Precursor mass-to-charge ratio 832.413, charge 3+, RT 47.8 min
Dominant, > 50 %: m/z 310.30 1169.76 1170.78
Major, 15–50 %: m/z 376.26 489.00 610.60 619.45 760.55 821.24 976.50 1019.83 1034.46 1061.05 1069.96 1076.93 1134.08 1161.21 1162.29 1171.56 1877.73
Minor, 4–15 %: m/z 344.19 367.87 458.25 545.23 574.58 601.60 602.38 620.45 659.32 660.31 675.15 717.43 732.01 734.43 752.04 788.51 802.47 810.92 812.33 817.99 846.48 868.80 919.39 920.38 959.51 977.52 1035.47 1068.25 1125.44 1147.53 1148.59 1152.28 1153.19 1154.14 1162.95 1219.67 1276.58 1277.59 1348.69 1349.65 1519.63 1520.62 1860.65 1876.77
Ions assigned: 376.26 (y1+), 619.45 (y3+), 310.30 (y3++), 734.43 (y4+), 367.87 (y4++), 489.00 (y6++), 1219.67 (y8+), 610.60 (y8++), 1348.69 (y9+), 675.15 (y9++), 788.51 (y11++), 868.80 (y12++), 919.39 (y13++), 1019.83 (y15++), 1076.93 (y16++), 344.19 (b1+), 458.25 (b2+), 545.23 (b3+), 659.32 (b4+), 1034.46 (b7+), 1147.53 (b8+), 574.58 (b8++), 1276.58 (b9+), 1519.63 (b11+), 760.55 (b11++), 1876.77 (b14+), 602.38 (y3-NH3+), 717.43 (y4-NH3+), 846.48 (y5-NH3+), 959.51 (y6-NH3+), 620.45 (y3+ 13C), 660.31 (b4+ 13C), 1035.47 (b7+ 13C), 1148.59 (b8+ 13C), 1349.65 (y9+ 13C)
Peptide call: [+229.1629]-NNSNTC[+57.0215]NIENELEDSRK[+229.1629] (very high, 99%)
Mods: a TMT 6/10/11-plex tag on the N-terminus, carbamidomethylation on C6 and a TMT 6/10/11-plex tag on K17; Elemental formula: C94[13C]8H169N29[15N]2O39S; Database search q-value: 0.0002; From protein: ATPase family AAA domain-containing protein 2 (ATAD2, Q6PL18); Location: 1241-1257; Precursor neutral mass: 2494.217 Da; Stretches of unproven order: N10-E11, L12-E13, S15-R16

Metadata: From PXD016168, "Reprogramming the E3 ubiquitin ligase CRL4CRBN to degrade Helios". The sample material stems from Homo sapiens. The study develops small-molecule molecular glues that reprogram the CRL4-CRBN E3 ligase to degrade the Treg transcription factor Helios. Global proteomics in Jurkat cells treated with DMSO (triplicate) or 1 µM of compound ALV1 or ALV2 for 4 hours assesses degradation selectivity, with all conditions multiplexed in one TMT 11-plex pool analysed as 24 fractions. Experimental condition: run type: fraction series; strain: Jurkat; material: cells; health: T-cell acute lymphoblastic leukemia cell line; time: 4 hours; tmt channels: vehicle (DMSO) x3, ALV1 1 µM, ALV2 1 µM; fraction: 4. Digestion of the proteins employed trypsin. Mass spectrometer: Orbitrap Fusion Lumos. Fragmentation method: CID. MS2 resolution: low (0.5 m/z tolerance).